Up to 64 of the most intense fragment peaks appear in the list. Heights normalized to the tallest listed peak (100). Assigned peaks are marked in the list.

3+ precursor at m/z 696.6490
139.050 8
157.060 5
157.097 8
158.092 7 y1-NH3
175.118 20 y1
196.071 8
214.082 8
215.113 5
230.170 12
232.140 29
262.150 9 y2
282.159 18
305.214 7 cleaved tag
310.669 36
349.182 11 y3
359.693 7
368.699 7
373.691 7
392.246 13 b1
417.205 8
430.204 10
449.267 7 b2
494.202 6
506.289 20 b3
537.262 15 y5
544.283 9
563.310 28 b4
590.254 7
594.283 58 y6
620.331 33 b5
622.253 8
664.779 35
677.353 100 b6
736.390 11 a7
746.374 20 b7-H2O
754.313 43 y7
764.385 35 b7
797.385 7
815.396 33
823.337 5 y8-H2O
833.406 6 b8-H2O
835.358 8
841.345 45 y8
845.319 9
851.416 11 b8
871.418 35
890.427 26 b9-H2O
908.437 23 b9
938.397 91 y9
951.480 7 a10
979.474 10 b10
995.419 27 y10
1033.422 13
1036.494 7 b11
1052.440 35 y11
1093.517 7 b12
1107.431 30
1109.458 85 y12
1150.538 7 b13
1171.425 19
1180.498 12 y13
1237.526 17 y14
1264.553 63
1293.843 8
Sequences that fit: {"(tmtpro)-SGGGGGSSGAGGGPSC(cam)GTSSSR": "99%"}
Modified residues: a TMTpro tag on the N-terminus and carbamidomethylation on C16
Chemical formula: C72[13C]7H131N27[15N]2O35S
Calculated monoisotopic mass: 2086.9259 Da
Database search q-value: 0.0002
Species: Mus musculus

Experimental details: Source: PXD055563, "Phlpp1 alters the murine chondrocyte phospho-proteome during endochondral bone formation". The sample comes from Mus musculus. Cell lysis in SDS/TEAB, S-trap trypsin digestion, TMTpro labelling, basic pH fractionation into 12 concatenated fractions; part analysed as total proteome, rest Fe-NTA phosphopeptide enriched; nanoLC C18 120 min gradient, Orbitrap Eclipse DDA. Experimental condition: material: chondrocytes; extract: total protein (unenriched); fraction: 02. For digestion, trypsin was used.